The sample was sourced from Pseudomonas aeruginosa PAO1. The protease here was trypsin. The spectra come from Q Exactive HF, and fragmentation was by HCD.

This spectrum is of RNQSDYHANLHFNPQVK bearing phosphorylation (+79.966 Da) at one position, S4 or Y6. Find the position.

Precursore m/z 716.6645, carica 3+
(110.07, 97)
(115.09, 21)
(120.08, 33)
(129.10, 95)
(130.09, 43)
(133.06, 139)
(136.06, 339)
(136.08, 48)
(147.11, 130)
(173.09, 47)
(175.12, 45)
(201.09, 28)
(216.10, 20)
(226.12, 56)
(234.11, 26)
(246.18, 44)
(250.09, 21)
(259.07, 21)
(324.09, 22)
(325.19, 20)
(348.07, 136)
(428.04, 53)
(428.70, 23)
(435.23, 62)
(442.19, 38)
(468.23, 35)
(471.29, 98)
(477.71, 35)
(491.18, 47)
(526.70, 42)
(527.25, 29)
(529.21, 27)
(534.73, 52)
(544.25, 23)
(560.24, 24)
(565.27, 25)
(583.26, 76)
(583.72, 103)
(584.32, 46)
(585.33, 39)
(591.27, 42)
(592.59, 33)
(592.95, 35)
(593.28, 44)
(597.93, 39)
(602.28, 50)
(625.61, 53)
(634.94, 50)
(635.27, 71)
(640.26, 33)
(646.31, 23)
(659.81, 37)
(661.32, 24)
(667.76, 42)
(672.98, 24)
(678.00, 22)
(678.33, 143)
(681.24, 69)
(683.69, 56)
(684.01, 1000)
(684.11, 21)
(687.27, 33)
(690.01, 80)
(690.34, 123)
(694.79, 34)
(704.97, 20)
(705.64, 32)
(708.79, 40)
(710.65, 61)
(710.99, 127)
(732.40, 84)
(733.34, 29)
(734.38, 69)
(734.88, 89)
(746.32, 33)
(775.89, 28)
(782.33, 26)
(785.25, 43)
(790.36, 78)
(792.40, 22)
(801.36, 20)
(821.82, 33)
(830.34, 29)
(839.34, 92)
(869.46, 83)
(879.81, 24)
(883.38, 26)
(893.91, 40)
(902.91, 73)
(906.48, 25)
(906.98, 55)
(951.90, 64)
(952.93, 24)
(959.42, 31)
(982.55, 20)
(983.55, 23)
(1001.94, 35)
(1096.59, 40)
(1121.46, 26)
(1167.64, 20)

Supporting ion data: b5 at 681.24 and y12(2+) at 734.38. Fit: S4, not Y6. S4 bears the modification, and the peptide is RNQS(ph)DYHANLHFNPQVK.

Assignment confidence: 0.99
Peak annotations:
- 684.01: precursor-98(3+)
- 147.11: y1
- 710.99: precursor-17(3+)
- 583.72: b9(2+)
- 471.29: y4
- 110.07: H immonium
- 129.10: y1-18
- 839.34: b13(2+)
- 734.88: y12(2+) iso1
- 732.40: y6
- 869.46: y7
- 790.36: b13-98(2+)
- 583.26: b5-98
- 902.91: b15-98(2+)
- 681.24: b5
- 734.38: y12(2+)
- 951.90: b15(2+)
- 435.23: y7(2+)
- 226.12: internal PQ
- 534.73: b9-98(2+)
- 136.08: Y immonium
- 491.18: b7(2+)
- 584.32: y10(2+)
- 246.18: y2
- 130.09: y1-17
- 526.70: b8(2+)
- 591.27: b10-98(2+)
- 1096.59: y9
- 708.79: b11(2+)
- 585.33: y5
- 442.19: b7-98(2+)
- 659.81: b11-98(2+)
- 468.23: b4-98
- 477.71: b8-98(2+)
- 640.26: b10(2+)
- 120.08: F immonium
- 746.32: b6-98
- 830.34: b13-18(2+)
- 733.34: b12-98(2+)
- 883.38: b7-98
- 782.33: b12(2+)
- 983.55: y8 iso1
- 325.19: internal PQV
- 982.55: y8
- 1167.64: y10